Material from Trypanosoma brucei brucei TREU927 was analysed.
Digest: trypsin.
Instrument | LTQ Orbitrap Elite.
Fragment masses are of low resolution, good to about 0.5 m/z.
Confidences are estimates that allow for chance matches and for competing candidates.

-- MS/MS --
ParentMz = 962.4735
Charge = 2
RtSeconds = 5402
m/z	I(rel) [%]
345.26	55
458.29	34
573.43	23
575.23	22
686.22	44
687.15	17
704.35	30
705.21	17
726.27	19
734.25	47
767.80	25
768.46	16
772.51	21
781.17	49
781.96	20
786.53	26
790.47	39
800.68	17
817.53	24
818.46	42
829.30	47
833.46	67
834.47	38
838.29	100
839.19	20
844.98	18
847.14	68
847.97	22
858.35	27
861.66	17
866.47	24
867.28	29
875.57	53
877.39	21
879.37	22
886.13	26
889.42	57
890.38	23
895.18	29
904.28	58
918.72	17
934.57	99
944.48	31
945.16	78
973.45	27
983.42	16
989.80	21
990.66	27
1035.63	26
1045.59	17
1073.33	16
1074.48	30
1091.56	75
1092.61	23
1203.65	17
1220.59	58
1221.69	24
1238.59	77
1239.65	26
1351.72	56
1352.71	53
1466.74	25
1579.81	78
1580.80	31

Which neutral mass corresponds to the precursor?
A neutral mass of 1922.932 Da follows from (m/z − 1.00728) × 2.

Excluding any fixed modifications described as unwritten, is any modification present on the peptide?
Negative.

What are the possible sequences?
DKEAMENATTFLDLLGGV
Confidence in the match: 99%

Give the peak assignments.
458.29	y5
573.43	y6
833.46	y8
934.57	y9
1035.63	y10
1220.59	y12
575.23	b5
704.35	b6
818.46	b7
889.42	b8
990.66	b9
1091.56	b10
1238.59	b11
1351.72	b12
1466.74	b13
1579.81	b14
847.14	b15^2
875.57	b16^2
1203.65	y12-NH3
973.45	b9-NH3
1074.48	b10-NH3
345.26	y4 or a3
686.22	y7 or b6-H2O
790.47	b14^2 or a7
705.21	b6 iso1
834.47	y8 iso1
890.38	b8 iso1
1092.61	b10 iso1
1221.69	y12 iso1
1239.65	b11 iso1
1352.71	b12 iso1
1580.80	b14 iso1

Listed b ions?
b5, b6, b7, b8, b9, b10, b11, b12, b13, b14, b15 and b16.

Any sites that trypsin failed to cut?
Missed cleavage count: 1; located after K2.

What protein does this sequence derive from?
Large ribosomal subunit protein bL21m (Tb07.5F10.440, Q57UP4), residues 171 to 188.

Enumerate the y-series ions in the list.
y5, y6, y8, y9, y10 and y12.